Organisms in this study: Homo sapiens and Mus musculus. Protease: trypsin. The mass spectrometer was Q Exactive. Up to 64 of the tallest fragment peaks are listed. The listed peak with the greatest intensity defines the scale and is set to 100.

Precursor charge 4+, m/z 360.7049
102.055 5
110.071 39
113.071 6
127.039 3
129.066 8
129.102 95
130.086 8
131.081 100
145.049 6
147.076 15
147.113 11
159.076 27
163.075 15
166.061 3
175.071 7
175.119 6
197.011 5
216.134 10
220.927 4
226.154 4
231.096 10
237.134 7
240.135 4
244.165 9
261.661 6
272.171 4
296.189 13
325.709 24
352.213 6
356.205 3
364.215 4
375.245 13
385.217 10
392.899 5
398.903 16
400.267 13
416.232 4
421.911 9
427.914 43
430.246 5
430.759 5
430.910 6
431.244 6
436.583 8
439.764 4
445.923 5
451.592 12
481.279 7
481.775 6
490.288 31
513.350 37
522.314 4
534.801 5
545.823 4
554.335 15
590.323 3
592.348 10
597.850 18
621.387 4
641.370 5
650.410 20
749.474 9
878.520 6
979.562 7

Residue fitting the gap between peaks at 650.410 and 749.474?
Taking the difference yields 99.064, in agreement with valine (V), residue mass 99.068.

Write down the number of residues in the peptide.
13 residues.

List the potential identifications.
SASSKTEVHIRPK (prob. 0.99)

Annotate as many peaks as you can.
y1 (147.113); y2 (244.165); y3 (400.267); y4 (513.350); y5 (650.410); y5(2+) (325.709); y6 (749.474); y6(2+) (375.245); y7 (878.520); y7(2+) (439.764); y8 (979.562); y8(2+) (490.288); y9(2+) (554.335); y10(2+) (597.850); y10(3+) (398.903); y11(2+) (641.370); y11(3+) (427.914); y12(3+) (451.592); b2 (159.076); y1-18 (129.102); y1-17 (130.086); y2-18 (226.154); y7-18(2+) (430.759); y8-18(2+) (481.279); y8-17(2+) (481.775); y9-17(2+) (545.823); a2 (131.081); prec-18(4+) (356.205); int SS-28 (147.076); int SS (175.071); int SK (216.134); int TE (231.096); int VH (237.134); immonium E (102.055); immonium H (110.071)

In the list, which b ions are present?
b2.

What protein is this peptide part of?
Cytosol aminopeptidase (LAP3, P28838, Homo sapiens), residues 225 to 237.

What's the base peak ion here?
The peak at m/z 131.081 is assigned to a2, which represents the first 2 residues (SA), charge 1+, minus CO.

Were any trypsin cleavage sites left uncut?
Yes, 1; the enzyme did not cut after K5.